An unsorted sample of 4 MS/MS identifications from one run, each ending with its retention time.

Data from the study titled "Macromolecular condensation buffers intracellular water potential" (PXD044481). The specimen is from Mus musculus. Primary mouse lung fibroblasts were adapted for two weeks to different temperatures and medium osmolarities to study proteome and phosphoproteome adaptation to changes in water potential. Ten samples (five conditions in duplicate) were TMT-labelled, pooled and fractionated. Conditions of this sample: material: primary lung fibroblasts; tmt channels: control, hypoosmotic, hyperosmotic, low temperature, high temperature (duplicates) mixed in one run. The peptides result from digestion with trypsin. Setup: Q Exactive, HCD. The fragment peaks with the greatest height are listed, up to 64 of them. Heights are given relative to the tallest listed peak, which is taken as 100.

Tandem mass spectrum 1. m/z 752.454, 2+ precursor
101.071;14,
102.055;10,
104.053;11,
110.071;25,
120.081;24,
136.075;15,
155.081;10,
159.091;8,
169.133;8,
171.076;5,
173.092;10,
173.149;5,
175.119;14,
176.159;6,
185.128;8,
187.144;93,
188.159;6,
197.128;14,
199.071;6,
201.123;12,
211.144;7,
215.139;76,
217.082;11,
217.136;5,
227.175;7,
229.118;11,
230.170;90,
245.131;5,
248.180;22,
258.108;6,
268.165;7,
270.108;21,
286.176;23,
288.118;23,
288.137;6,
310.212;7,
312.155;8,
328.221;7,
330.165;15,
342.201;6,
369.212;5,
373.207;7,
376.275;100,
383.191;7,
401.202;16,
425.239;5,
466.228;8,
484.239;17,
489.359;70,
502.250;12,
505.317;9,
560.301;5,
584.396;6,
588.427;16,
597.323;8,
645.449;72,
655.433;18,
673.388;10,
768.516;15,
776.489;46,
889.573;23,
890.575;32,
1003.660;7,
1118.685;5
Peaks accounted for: y1 +K(tmt) = 376.275; y2 +L = 489.359; y3 +V = 588.427; y4 +G = 645.449; y5 +M = 776.489; y6 +L = 889.573; b2 +TL = 215.139; b3 +A = 286.176; b5 +TD = 502.250; b2-H2O = 197.128; b3-H2O = 268.165; b4-H2O = 369.212; b5-H2O = 484.239; b6-H2O = 597.323; a2 = 187.144; int AT-H2O = 155.081; int AT = 173.092; int LA = 185.128; int TD-H2O = 199.071; int DI-CO = 201.123; int TD = 217.082; int LM-CO = 217.136; int IL = 227.175; int DI = 229.118; int LM = 245.131; int ATD-H2O = 270.108; int ATD = 288.118; int MGV = 288.137; int TDI-H2O = 312.155; int TDI = 330.165; int DIL = 342.201; int LATD = 401.202; imm(M) = 104.053; cleaved tag = 230.170
Proposed peptide: TLATDILMGVLK(tmt) (prob. 0.99)
tR = 146.9 min

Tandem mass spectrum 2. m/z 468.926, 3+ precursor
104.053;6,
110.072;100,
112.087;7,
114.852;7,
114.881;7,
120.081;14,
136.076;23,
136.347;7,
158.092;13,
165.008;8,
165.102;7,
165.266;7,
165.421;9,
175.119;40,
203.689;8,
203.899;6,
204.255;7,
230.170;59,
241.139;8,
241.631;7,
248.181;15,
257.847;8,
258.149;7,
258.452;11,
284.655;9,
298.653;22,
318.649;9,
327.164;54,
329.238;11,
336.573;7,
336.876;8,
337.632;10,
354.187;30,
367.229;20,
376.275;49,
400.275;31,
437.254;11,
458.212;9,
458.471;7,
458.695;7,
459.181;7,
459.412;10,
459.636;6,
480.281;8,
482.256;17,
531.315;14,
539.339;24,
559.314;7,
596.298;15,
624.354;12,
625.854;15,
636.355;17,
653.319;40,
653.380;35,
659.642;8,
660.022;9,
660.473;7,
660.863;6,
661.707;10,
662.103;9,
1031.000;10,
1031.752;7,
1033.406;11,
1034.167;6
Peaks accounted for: y1 +K(tmt) = 376.275; y2 +Y = 539.339; y3 +N = 653.380; b1 +(tmt)-H = 367.229; b2 +D = 482.256; b2 2+ = 241.631; b3 +N = 596.298; b3 2+ = 298.653; b4 +G = 653.319; b4 2+ = 327.164; y3-NH3 = 636.355; b4-NH3 2+ = 318.649; imm(H) = 110.072; imm(Y) = 136.076; cleaved tag = 230.170
Proposed peptide: (tmt)-HDNGVNYK(tmt) (prob. 0.99)
tR = 43.9 min

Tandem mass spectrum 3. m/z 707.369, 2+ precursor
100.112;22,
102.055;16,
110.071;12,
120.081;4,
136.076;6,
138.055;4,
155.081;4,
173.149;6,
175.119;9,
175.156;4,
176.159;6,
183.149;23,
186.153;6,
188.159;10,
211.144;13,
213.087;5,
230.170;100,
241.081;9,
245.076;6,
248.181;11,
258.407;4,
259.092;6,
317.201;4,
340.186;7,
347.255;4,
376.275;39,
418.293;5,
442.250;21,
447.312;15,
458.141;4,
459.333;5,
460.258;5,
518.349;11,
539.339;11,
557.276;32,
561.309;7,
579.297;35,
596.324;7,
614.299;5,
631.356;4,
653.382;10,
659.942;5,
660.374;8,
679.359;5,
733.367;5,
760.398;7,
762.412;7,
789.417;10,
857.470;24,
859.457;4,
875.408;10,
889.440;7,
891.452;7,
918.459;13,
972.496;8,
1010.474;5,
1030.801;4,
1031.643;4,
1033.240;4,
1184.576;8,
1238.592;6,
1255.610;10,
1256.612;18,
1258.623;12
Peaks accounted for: y1 +K(tmt) = 376.275; y2 +Y = 539.339; y3 +N = 653.382; y5 +GF = 857.470; y6 +D = 972.496; b2 +(tmt)-PD = 442.250; b3 +D = 557.276; b4 +G = 614.299; b6 +FN = 875.408; imm(F) = 120.081; imm(Y) = 136.076; cleaved tag = 230.170
Proposed peptide: (tmt)-PDDGFNYK(tmt) (prob. 0.90)
tR = 80.7 min

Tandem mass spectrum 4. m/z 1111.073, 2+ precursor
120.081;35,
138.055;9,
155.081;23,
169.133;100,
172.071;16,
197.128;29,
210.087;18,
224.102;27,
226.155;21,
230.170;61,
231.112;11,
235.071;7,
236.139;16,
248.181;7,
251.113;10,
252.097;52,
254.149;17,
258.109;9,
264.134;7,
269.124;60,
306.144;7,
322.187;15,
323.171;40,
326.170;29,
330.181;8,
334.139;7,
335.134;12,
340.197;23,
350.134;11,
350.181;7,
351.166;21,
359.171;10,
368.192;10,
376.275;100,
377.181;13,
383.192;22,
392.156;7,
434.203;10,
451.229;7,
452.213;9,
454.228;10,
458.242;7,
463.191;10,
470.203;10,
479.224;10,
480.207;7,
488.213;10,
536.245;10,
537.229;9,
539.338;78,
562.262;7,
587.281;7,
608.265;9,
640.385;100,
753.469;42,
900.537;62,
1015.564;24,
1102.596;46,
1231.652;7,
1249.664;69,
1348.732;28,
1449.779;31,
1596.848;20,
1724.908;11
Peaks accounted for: y1 +K(tmt) = 376.275; y2 +Y = 539.338; y3 +T = 640.385; y4 +L = 753.469; y5 +F = 900.537; y6 +D = 1015.564; y7 +S = 1102.596; y8 +F = 1249.664; y9 +V = 1348.732; y10 +T = 1449.779; y11 +F = 1596.848; y13 +GA = 1724.908; b2 +NG = 172.071; b3 +P = 269.124; b4 +V = 368.192; y8-H2O = 1231.652; b3-H2O = 251.113; b3-NH3 = 252.097; b4-H2O = 350.181; b4-NH3 = 351.166; b5-H2O = 479.224; b5-NH3 = 480.207; b6-H2O = 536.245; b6-NH3 = 537.229; b7-NH3 = 608.265; a4 = 340.197; int GP = 155.081; int PV-CO = 169.133; int PV = 197.128; int GPV = 254.149; int EGA = 258.109; int PVE = 326.170; int FSD = 350.134; int GAFT = 377.181; int GPVE = 383.192; int PVEGA = 454.228; imm(F) = 120.081; cleaved tag = 230.170
Proposed peptide: NGPVEGAFTVFSDFLTYK(tmt) (prob. 0.99)
tR = 148.9 min